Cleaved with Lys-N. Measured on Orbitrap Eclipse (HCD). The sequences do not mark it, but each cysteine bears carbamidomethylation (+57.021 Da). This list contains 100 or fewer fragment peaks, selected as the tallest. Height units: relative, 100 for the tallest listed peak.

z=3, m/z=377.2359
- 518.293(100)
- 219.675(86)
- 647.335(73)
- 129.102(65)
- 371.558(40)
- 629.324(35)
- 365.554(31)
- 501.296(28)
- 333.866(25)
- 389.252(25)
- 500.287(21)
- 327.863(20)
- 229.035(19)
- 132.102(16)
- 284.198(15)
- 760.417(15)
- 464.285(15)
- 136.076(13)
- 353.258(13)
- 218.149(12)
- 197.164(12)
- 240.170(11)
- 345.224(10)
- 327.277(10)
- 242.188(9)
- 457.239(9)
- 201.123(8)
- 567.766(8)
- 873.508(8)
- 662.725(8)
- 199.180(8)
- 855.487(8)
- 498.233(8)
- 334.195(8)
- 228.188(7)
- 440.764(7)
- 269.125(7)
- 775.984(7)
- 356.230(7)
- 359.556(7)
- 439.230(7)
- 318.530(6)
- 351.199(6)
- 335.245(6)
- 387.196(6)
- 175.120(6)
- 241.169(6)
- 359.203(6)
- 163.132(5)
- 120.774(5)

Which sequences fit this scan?
KKLLEERTL
Reliability: confident, 99%

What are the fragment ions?
129.102 → b2^2
132.102 → y1
240.170 → b2-NH3
242.188 → b4^2
353.258 → b3-NH3
371.558 → parent-NH3^3
387.196 → int(ERT)
389.252 → y3
440.764 → b7-NH3^2
500.287 → y4-H2O
501.296 → y8^2
518.293 → y4
629.324 → y5-H2O
647.335 → y5
760.417 → y6
855.487 → y7-H2O
873.508 → y7

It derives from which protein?
Rho-associated protein kinase 2 (ROCK2, O75116), residues 738 to 746.

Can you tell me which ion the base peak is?
At m/z 518.293 the ion is y4, which denotes the last 4 residues (ERTL), charge 1+.

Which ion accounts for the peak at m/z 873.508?
The ion observed at m/z 873.508 is y7. It represents the last 7 residues (LLEERTL), charge 1+.